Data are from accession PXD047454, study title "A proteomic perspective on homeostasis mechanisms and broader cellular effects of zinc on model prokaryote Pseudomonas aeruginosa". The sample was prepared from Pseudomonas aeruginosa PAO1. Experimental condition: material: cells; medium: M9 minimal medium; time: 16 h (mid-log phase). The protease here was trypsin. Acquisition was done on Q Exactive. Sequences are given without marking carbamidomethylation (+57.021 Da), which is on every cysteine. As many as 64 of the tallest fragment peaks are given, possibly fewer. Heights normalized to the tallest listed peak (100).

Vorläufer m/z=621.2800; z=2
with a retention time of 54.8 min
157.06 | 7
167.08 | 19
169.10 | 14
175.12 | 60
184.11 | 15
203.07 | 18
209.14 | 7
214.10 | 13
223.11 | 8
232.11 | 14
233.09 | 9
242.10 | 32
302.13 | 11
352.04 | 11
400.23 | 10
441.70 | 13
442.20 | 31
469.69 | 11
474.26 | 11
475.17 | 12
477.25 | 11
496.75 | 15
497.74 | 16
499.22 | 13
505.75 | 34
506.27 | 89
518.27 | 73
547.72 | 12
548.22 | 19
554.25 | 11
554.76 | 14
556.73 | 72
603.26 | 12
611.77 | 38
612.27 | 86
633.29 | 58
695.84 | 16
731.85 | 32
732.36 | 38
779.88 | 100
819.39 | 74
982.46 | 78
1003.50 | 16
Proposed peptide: QMYSVDSAANR
Chance of being right: 99%
Calculated monoisotopic mass: 1240.5506 Da; Intensity explained: 43%; Cleavages seen: 6 of 10; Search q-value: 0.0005; Source protein: Acetyltransferase PA5475 (PA5475, Q9HT95); Taxon: Pseudomonas aeruginosa; Neutral mass: 1240.545 Da; Residues the ladder does not order: Q1-M2, S7-N10
Interpreted peaks: 175.12 -> y1, 203.07 -> internal-DS, 232.11 -> a2, 242.10 -> b2-H2O, 302.13 -> internal-SVD, 518.27 -> y5, 612.27 -> parent-H2O++, 633.29 -> y6, 732.36 -> y7, 819.39 -> y8, 982.46 -> y9